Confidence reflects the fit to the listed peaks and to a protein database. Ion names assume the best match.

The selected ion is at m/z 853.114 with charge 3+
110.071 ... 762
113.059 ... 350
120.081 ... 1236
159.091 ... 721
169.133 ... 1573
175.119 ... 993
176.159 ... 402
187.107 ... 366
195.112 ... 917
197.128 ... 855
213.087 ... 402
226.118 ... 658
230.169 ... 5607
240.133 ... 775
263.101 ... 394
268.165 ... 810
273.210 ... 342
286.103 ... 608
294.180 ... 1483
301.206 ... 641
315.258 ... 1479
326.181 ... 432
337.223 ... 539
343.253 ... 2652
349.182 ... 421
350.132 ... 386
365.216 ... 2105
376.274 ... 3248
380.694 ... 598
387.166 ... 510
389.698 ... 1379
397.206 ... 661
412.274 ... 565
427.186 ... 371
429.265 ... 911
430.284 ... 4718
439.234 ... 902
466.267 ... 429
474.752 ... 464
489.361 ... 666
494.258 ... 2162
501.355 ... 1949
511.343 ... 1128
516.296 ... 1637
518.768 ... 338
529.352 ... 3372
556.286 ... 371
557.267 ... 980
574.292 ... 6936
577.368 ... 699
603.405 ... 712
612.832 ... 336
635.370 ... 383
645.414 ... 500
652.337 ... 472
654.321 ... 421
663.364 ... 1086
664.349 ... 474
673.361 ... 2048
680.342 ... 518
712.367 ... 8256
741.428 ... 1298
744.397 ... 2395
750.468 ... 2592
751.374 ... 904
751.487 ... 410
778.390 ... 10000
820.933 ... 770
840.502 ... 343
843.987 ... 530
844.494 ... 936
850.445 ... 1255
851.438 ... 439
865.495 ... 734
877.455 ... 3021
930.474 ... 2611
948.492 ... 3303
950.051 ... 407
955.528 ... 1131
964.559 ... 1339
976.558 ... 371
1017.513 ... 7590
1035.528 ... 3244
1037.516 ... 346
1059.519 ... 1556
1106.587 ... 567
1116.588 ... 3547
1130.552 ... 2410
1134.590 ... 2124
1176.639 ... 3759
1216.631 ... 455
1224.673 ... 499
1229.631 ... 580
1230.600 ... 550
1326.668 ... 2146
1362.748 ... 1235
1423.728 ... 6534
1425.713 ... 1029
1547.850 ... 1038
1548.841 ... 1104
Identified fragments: y1 +R at 175.119 | y3 +SS at 349.182 | y5 +PQ at 574.292 | y6 +V at 673.361 | y7 +A at 744.397 | y8 +W at 930.474 | y9 +E at 1059.519 | y10 +A at 1130.552 | y11 +V at 1229.631 | y12 +P at 1326.668 | y13 +P at 1423.728 | y13++ at 712.367 | b1 +[+229.1629]-A at 301.206 | b2 +Q at 429.265 | b3 +S at 516.296 | b4 +F at 663.364 | b5 +D at 778.390 | b6 +V at 877.455 | b7 +A at 948.492 | b8 +S at 1035.528 | b9 +V at 1134.590 | y5-H2O at 556.286 | y5-NH3 at 557.267 | b8-H2O at 1017.513 | b9-H2O at 1116.588 | a1 at 273.210 | a4 at 635.370 | int VP-CO at 169.133 | int SV at 187.107 | int PP at 195.112 | int VP at 197.128 | int PQ at 226.118 | int FD at 263.101 | int PVA at 268.165 | int VPP at 294.180 | int SFD at 350.132 | int PPVA at 365.216 | int AEW at 387.166 | int PVAE at 397.206 | int PPVAE at 494.258 | int PVAEWA at 654.321 | int PPVAEW at 680.342 | imm F at 120.081 | imm W at 159.091 | tag ion at 230.169
Call: [+229.1629]-AQSFDVASVPPVAEWAVPQSSR
Match confidence: 99%
Formula: C112[13C]4H178N29[15N]O35 | Explained intensity: 64% | Bonds covered: 19 of 21 | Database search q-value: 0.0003 | Protein: Intersectin-1 (ITSN1, A0A8V0YF29) | Residues the ladder does not order: P18-Q19

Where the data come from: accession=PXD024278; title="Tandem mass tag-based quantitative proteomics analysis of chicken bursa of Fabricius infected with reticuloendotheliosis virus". The sample originates from Gallus gallus. Protein digestion was performed with trypsin. Measured on Q Exactive Plus (HCD).